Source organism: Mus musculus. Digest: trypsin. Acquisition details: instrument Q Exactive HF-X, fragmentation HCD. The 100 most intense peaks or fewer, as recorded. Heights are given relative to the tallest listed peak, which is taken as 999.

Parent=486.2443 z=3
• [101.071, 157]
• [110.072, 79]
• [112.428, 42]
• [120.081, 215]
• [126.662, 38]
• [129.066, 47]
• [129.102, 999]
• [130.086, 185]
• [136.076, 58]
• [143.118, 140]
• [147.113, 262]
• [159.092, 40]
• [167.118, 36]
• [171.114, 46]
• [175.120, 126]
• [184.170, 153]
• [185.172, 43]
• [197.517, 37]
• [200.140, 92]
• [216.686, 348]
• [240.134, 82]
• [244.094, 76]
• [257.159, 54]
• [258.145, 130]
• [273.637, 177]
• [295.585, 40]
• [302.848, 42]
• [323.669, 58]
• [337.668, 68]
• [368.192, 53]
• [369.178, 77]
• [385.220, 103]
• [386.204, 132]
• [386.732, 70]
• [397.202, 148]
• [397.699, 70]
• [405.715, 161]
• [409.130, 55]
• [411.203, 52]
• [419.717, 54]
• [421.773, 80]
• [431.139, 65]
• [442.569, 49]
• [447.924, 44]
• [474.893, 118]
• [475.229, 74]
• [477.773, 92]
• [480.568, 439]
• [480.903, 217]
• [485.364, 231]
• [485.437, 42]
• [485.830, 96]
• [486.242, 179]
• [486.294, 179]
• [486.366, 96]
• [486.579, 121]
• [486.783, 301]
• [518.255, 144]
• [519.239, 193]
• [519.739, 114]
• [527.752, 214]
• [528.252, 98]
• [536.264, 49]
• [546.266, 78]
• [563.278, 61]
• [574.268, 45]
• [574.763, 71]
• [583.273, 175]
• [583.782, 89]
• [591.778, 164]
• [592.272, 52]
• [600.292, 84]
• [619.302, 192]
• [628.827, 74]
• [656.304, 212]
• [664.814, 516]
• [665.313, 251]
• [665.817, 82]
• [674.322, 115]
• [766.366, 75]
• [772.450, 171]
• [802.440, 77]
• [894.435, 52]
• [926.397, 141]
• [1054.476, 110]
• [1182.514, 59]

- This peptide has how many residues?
  11 residues in total.

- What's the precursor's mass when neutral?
  M = (m/z − 1.00728) × 3 = 1455.711 Da.

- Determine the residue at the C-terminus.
  Lysine [K].

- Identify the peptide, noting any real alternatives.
  #1 KYRDQFTDQQK (prob. 99%)

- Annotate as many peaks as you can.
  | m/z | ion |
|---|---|
| 101.071 | imm Q |
| 120.081 | imm F |
| 129.102 | y1-H2O |
| 130.086 | y1-NH3 |
| 136.076 | imm Y |
| 147.113 | y1 |
| 244.094 | int. DQ |
| 257.159 | y2-H2O |
| 258.145 | y2-NH3 |
| 273.637 | b4-NH3++ |
| 337.668 | b5-NH3++ |
| 385.220 | y3-H2O |
| 386.204 | y3-NH3 |
| 411.203 | b6-NH3++ |
| 419.717 | b6++ |
| 480.568 | precursor-NH3+++ |
| 480.903 | precursor-NH3+++ iso1 |
| 486.242 | precursor+++ |
| 486.579 | precursor+++ iso1 |
| 518.255 | y4 |
| 519.239 | b8-NH3++ |
| 519.739 | b8-NH3++ iso1 |
| 527.752 | b8++ |
| 528.252 | b8++ iso1 |
| 546.266 | b4-NH3 |
| 574.268 | y9-H2O++ |
| 574.763 | y9-NH3++ |
| 583.273 | y9++ |
| 591.778 | b9++ |
| 619.302 | y5 |
| 656.304 | y10-NH3++ |
| 664.814 | y10++ |
| 665.313 | y10++ iso1 |
| 665.817 | y10++ iso2 |
| 674.322 | b5-NH3 |
| 766.366 | y6 |
| 894.435 | y7 |
| 1054.476 | b8 |

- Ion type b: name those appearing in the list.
  b6, b8 and b9.

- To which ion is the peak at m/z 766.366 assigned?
  m/z 766.366 is due to y6, that is, the last 6 residues (FTDQQK), charge 1+.

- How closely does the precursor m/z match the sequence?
  The m/z should be 486.2442 in theory, so the error is +0.3 ppm.

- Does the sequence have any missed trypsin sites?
  The peptide has 2, after K1 and R3.